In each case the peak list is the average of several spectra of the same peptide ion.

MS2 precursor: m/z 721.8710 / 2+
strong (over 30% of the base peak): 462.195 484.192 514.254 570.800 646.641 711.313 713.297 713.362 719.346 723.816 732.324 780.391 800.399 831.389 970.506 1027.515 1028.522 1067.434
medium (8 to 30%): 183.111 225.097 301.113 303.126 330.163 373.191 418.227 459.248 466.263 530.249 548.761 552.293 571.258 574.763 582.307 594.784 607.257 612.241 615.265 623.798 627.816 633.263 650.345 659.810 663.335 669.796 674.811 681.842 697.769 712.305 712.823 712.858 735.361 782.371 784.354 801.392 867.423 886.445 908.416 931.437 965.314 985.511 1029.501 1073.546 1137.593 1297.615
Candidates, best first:
1. GSGTIGGLHSSNSLR (0.99)
Modifications: none
Elemental formula: C58H99N21O22
What each peak is: 303.126 b(4); 514.254 y(10)^2; 530.249 b(7); 570.800 y(11)^2; 663.335 y(6); 712.858 p-H2O^2; 780.391 b(9); 782.371 y(7)-H2O; 800.399 y(7); 801.392 y(7) 13C; 867.423 b(10); 970.506 y(9); 1027.515 y(10); 1028.522 y(10) 13C

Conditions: Organism of origin: Zea mays. The fragmentation method was CID.